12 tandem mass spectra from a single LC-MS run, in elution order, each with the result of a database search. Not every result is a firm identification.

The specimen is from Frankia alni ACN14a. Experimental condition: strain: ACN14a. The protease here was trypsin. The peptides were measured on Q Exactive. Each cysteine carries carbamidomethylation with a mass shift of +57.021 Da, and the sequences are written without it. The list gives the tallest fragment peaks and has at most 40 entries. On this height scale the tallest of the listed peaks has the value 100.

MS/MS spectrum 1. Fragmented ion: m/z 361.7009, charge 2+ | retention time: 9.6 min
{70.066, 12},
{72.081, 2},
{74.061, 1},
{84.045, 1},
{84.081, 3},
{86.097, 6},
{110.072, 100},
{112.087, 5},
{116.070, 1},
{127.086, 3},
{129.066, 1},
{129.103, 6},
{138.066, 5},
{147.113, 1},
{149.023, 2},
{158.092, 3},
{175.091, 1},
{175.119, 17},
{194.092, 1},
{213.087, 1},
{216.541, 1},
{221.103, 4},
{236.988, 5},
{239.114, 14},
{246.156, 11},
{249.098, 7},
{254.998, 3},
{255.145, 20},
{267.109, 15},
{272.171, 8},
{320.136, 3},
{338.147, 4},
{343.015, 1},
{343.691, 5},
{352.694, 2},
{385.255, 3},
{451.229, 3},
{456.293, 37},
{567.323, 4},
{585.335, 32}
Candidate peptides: none found

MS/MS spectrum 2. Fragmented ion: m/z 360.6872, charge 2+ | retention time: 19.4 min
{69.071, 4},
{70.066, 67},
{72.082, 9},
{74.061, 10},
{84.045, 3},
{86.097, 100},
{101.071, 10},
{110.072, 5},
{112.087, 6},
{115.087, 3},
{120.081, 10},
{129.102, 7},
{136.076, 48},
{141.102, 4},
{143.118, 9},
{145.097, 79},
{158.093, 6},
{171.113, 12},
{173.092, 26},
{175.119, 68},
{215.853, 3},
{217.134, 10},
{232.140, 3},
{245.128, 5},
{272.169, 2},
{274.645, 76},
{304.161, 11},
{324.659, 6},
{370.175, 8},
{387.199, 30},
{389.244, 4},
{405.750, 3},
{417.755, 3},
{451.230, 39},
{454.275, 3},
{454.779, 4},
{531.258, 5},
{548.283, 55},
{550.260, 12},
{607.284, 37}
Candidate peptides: no reliable match

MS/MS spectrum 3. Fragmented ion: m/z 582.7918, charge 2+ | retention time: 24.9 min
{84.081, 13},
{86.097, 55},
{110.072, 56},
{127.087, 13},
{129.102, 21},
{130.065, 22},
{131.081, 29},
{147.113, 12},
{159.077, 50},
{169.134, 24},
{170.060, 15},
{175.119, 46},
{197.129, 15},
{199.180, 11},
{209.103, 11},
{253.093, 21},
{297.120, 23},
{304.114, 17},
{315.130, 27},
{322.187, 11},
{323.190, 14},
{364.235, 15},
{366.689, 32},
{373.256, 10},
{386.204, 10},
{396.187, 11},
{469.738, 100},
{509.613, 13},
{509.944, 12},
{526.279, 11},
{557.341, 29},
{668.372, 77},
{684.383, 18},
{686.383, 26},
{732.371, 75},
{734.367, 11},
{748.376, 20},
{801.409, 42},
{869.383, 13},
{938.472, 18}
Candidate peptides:
1. SASSVPM(ox)DVVR via the M+1 peak, probability 0.30
2. STDIANM(ox)GLAR, probability 0.10
Peak annotations for the first candidate: 131.081 (a2), 159.077 (b2), 175.119 (y1), 315.130 (b4-H2O), 366.689 (y6++), 373.256 (y3), 668.372 (y6-CH4SO), 732.371 (y6)

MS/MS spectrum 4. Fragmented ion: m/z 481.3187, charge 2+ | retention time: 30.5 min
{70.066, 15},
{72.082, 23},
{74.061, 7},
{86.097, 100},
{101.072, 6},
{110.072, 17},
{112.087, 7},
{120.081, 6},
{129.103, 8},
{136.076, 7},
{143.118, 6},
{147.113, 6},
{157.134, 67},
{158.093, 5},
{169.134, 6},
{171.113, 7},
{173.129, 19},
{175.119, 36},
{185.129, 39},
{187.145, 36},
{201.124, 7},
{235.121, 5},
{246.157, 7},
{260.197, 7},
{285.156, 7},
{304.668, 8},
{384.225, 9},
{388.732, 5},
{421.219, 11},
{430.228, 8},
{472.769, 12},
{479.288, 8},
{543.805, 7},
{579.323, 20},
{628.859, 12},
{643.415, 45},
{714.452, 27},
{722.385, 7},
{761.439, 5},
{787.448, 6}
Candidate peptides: no reliable match

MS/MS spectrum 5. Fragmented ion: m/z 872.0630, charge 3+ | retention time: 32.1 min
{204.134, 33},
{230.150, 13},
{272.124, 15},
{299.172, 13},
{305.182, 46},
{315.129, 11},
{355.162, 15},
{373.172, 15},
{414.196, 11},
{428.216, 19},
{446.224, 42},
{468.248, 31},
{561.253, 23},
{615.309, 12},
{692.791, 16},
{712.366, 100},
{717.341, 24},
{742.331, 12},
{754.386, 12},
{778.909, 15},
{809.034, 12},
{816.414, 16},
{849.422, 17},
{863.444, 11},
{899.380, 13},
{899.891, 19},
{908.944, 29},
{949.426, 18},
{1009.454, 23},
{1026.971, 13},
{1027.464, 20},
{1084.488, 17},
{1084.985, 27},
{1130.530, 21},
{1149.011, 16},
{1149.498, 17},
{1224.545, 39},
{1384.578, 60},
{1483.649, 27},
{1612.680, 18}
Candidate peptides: no peptide assigned

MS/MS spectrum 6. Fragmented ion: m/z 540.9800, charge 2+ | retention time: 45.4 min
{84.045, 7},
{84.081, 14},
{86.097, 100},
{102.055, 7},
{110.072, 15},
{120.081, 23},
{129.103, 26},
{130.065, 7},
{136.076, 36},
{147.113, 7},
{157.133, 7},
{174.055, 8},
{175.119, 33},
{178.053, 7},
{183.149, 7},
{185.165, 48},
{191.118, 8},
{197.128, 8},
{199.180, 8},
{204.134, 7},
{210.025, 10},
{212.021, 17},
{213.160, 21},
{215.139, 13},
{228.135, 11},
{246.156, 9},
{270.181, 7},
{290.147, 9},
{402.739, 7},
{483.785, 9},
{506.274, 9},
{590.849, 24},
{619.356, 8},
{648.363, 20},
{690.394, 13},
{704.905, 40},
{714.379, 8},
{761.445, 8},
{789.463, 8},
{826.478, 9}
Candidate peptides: no peptide assigned

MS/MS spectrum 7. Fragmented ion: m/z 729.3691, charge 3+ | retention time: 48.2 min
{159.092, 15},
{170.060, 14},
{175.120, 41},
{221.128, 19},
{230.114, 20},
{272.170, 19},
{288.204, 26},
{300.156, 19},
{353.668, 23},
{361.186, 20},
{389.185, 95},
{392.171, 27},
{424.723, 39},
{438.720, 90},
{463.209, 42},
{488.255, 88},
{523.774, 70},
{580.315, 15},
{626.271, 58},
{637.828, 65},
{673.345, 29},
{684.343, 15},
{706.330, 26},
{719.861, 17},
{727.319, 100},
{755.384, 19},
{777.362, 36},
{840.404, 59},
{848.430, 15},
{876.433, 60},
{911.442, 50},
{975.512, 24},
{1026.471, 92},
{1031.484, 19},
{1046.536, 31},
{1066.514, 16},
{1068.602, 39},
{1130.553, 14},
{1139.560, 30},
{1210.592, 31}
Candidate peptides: unassigned

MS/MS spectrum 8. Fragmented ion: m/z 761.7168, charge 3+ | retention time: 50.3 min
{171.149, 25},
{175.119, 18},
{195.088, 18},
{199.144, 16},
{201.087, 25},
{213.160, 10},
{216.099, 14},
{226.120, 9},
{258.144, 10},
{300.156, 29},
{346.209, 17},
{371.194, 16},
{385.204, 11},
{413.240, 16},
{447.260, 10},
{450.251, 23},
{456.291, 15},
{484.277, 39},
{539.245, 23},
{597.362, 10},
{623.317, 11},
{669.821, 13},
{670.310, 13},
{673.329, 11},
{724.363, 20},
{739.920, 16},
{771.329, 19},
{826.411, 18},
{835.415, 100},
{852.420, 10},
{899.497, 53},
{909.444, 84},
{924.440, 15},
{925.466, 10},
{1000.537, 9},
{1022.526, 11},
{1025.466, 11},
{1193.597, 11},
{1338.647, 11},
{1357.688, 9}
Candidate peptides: unassigned
Several fragments fit a peptide of similar m/z: VVNTSSPSGLFGNIGQTNYGAAK (3+, m/z 761.38): 199.144 (b2), 346.209 (y4), 623.317 (y6), 724.363 (y7), 852.420 (y8), 909.444 (y9), 1022.526 (y10), 1193.597 (y12)

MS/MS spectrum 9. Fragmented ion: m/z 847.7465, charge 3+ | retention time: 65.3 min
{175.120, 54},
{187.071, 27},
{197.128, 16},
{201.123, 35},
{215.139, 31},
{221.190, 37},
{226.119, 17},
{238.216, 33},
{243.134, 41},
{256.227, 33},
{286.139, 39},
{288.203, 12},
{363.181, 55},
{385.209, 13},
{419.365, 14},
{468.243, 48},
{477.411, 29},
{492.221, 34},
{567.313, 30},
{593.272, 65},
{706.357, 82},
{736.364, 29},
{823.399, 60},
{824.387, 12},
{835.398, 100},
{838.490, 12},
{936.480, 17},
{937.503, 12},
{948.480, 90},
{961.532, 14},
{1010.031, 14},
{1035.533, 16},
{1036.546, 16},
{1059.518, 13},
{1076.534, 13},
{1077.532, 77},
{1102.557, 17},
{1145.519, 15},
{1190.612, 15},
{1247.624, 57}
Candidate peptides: unidentified
Several fragments fit a peptide of similar m/z: EGVVTVEESNTFGLELELTEGMR (3+, m/z 847.08): 175.120 (y1), 187.071 (b2), 286.139 (b3), 363.181 (y3), 385.209 (b4), 492.221 (y4), 593.272 (y5), 706.357 (y6), 835.398 (y7), 948.480 (y8), 1077.532 (y9), 1190.612 (y10), 1247.624 (y11)

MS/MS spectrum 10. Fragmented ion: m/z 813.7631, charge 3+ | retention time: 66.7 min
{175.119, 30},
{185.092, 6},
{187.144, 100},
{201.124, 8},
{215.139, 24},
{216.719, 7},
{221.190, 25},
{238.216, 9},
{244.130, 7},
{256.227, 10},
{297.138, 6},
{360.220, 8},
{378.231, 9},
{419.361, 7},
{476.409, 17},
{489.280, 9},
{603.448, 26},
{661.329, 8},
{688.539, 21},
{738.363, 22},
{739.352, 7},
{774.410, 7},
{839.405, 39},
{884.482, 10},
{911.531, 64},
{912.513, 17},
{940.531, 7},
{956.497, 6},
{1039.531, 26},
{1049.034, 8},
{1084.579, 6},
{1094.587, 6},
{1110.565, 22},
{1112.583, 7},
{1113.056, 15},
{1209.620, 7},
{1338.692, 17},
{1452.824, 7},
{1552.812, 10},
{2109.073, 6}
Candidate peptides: no reliable match
Several fragments fit a peptide of similar m/z: TIGGETLTLTLEVAQHIGDNTVR (3+, m/z 813.44): 175.119 (y1), 215.139 (b2), 489.280 (y4), 661.329 (y6), 774.410 (y7), 1039.531 (y9), 1110.565 (y10), 1552.812 (y14)

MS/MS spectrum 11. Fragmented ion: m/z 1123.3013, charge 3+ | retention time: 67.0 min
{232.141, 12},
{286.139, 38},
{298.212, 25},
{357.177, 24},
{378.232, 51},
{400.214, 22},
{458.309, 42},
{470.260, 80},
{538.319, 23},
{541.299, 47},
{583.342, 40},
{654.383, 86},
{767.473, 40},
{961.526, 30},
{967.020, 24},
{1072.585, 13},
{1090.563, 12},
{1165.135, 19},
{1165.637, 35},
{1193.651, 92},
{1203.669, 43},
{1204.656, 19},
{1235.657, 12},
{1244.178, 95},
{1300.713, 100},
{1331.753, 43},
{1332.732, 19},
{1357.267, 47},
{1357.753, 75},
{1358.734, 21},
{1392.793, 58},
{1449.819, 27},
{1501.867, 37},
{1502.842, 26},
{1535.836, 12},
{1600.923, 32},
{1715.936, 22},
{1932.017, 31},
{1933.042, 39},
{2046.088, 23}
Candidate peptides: unidentified
Several fragments fit a peptide of similar m/z: AILGDIAILTGGQVISEDVGLKLESTSLDLLGR (3+, m/z 1122.97): 232.141 (y2), 298.212 (b3), 458.309 (y4), 470.260 (b5), 583.342 (b6), 654.383 (b7), 961.526 (y9), 1331.753 (y12), 1501.867 (y14), 1600.923 (y15), 1932.017 (y18)

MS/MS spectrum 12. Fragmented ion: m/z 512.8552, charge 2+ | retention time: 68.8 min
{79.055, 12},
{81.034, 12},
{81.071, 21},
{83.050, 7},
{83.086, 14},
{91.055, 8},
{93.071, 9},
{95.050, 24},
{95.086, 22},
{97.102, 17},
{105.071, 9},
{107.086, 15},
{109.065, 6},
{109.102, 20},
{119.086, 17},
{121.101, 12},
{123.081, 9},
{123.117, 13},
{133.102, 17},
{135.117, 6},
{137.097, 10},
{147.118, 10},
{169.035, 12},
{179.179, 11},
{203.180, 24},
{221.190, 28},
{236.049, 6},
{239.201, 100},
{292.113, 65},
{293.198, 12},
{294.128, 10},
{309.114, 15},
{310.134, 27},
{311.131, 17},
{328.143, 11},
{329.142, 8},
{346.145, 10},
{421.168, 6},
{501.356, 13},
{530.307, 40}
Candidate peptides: none found